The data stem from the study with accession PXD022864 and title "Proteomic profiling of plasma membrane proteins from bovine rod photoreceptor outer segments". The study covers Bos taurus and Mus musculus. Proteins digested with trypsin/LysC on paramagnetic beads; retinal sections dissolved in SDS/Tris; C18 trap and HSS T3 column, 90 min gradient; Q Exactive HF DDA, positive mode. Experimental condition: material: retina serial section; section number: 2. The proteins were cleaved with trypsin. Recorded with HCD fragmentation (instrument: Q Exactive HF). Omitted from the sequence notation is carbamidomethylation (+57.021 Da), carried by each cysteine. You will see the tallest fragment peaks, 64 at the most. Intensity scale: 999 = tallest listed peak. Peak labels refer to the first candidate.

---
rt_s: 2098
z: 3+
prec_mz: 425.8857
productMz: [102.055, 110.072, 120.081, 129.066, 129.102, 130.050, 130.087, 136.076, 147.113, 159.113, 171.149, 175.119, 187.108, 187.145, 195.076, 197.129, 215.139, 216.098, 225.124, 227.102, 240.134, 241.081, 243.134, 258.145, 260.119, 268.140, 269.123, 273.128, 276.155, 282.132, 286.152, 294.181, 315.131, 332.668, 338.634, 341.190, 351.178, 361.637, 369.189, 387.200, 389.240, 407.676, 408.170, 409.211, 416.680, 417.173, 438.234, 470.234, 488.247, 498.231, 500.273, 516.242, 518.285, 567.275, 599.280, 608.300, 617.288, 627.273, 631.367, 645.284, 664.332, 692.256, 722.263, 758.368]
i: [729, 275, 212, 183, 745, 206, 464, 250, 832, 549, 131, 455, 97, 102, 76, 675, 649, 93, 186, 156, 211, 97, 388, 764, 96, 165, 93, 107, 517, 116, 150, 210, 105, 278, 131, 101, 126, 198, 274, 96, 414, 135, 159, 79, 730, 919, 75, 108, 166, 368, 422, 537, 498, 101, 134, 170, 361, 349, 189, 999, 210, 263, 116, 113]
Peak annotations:
| m/z | ion |
|---|---|
| 102.06 | a1 |
| 129.10 | y1-H2O |
| 130.09 | y1-NH3 |
| 147.11 | y1 |
| 215.14 | int EL-CO |
| 225.12 | int EL-H2O |
| 243.13 | int EL |
| 258.15 | y2-H2O |
| 268.14 | b2-H2O |
| 269.12 | b2-NH3 |
| 276.16 | y2 |
| 286.15 | b2 |
| 369.19 | b3-H2O |
| 387.20 | b3 |
| 389.24 | y3 |
| 488.25 | a4 |
| 498.23 | b4-H2O |
| 500.27 | y4-H2O |
| 516.24 | b4 |
| 518.29 | y4 |
| 617.29 | a5 |
| 627.27 | b5-H2O |
| 631.37 | y5 |
| 645.28 | b5 |
| 758.37 | b6 |
Leading candidate: ERTEELELEK - weak; or ERTEELEIEK - weak
I/L variants: identical fragment masses.